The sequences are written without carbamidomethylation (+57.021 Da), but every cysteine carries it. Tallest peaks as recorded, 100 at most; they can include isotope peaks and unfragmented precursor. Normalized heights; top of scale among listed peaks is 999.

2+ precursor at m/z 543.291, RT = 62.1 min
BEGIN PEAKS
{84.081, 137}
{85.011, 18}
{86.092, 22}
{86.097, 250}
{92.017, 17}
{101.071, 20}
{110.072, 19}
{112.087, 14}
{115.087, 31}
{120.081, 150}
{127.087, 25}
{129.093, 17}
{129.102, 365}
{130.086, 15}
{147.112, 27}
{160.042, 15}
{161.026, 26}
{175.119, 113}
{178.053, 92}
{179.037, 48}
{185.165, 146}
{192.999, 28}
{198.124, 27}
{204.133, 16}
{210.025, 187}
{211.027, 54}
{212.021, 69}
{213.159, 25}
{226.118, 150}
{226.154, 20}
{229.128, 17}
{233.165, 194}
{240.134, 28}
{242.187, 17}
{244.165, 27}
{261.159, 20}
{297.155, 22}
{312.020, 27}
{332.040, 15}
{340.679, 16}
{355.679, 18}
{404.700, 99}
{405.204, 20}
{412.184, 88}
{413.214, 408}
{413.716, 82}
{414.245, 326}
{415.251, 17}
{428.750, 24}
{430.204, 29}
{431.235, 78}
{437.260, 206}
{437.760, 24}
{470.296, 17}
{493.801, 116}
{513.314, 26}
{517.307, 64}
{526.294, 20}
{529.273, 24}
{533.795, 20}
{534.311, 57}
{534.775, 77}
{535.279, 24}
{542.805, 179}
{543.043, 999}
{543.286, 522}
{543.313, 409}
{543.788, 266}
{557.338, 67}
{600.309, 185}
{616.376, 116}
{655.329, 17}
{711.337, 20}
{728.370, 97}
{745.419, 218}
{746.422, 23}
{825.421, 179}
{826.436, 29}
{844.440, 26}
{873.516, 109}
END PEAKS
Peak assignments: 86.097 = imm. L/I | 101.071 = imm. Q | 112.087 = imm. R-NH3 | 120.081 = imm. F | 175.119 = y1+ | 198.124 = int. PQ-CO | 226.118 = int. PQ | 229.128 = y2-NH3+ | 233.165 = a2+ | 240.134 = int. PAA | 261.159 = b2+ | 297.155 = int. PQA | 355.679 = y7-H2O++ | 404.700 = y8-NH3++ | 405.204 = y8-NH3++ isotope | 412.184 = int. PQAD | 413.214 = y8++ | 413.716 = y8++ isotope | 414.245 = y4+ | 415.251 = y4+ isotope | 529.273 = y5+ | 534.775 = precursor-NH3++ | 535.279 = precursor-NH3++ isotope | 543.286 = precursor++ | 543.788 = precursor++ isotope | 600.309 = y6+ | 711.337 = y7-NH3+ | 728.370 = y7+ | 825.421 = y8+
Candidate: FLPQADPAAR, 99%
Mods: none; Chemical formula: C49H76N14O14; Matched intensity: 44%; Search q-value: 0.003; Organism: Pseudomonas aeruginosa

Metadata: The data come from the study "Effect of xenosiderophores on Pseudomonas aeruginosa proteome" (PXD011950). Sample origin: Pseudomonas aeruginosa PAO1. The sample: strain: PAO1; material: cell lysate; medium: iron-starvation medium. Proteins were proteolysed with trypsin. Instrument for these spectra: Q Exactive.